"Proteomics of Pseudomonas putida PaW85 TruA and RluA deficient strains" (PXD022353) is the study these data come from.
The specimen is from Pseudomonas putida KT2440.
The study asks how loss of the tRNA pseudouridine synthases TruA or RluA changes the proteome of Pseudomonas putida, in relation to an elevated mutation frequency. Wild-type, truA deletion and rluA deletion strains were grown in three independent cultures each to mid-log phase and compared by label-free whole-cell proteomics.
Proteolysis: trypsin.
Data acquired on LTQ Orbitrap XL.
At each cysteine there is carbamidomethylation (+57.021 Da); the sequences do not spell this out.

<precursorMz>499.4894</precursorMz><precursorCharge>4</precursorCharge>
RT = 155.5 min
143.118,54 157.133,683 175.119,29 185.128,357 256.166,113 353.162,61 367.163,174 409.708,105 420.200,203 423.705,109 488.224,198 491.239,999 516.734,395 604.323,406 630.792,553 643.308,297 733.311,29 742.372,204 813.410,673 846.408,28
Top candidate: HHAHSYIEGIDMLANMR
Certainty: 0.99
Modified residues: none; Monoisotopic mass: 1993.9251 Da; Error: +1.7 ppm; Organism: Pseudomonas putida; Order taken from the database: H1-Y6, I10-D11, N15-M16
Peak assignments:
175.119: y1+
367.163: b6++
420.200: y3+
423.705: b7++
488.224: b8++
491.239: y4+
516.734: b9++
604.323: y5+
630.792: b11++
733.311: b6+
846.408: b7+
Probable second peptide in the scan: ALAVADYFK, charge 2, m/z 499.27; its peaks: b2+ 185.128, b3+ 256.166, y5+ 643.308, y6+ 742.372, y7+ 813.410